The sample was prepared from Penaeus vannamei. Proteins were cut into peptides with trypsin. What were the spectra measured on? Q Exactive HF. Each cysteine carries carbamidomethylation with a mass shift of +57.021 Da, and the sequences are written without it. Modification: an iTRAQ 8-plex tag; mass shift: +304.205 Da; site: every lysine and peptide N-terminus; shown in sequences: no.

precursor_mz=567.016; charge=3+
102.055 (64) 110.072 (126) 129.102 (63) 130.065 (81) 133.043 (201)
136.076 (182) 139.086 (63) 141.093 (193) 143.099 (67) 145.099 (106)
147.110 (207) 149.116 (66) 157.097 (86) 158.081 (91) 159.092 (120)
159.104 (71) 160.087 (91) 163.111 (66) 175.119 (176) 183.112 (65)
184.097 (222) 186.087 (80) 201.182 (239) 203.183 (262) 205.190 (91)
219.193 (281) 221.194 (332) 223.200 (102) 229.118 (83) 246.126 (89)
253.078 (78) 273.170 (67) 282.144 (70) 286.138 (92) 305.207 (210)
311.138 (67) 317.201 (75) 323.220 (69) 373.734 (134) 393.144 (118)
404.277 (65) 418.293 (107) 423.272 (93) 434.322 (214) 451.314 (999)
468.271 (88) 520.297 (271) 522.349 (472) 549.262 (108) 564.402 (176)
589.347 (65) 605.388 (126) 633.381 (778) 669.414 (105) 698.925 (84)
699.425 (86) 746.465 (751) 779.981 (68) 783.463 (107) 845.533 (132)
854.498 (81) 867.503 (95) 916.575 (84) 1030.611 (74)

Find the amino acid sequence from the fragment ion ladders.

With m/z 567.016 and charge 3+, the precursor has a neutral mass of 1698.026 Da.

In the y series, reading runs from the C-terminus and begins at water plus a proton (19.018):
y1 451.314: +432.296 = K(+304.21)
y2 522.349: +71.035 = A
y3 669.414: +147.065 = F
y4 783.463: +114.049 = N
y5 854.498: +71.035 = A
End of the y ladder to MH+: 844.54 = a gap, left open

The b series goes from the N-terminus, and its starting value is a proton (1.007):
b ion 520.297: +519.290 = tentatively N + T, or Q + S, after taking off the terminal +304.21, order unknown
b ion 633.381: +113.084 = L/I
b ion 746.465: +113.084 = L/I
b ion 845.533: +99.068 = V
b ion 916.575: +71.042 = A
b ion 1030.611: +114.036 = N
Last b ion to MH+ minus water: 650.41 = a gap, left open

Reading, N- to C-terminus: <519.290>LLVANFAK (unresolved stretches are given as masses). Read L as L or I.

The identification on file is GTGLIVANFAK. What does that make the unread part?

[+304.2054]-GTG weighs 519.296, for the gap of 519.290.
The whole peptide comes to 1698.029 Da, against 1698.026 measured.

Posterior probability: 99%
Labelled peaks: 305.207 cleaved tag, 451.314 y1, 520.297 b3, 522.349 y2, 605.388 a4, 633.381 b4, 669.414 y3, 746.465 b5, 783.463 y4, 845.533 b6, 854.498 y5, 916.575 b7, 1030.611 b8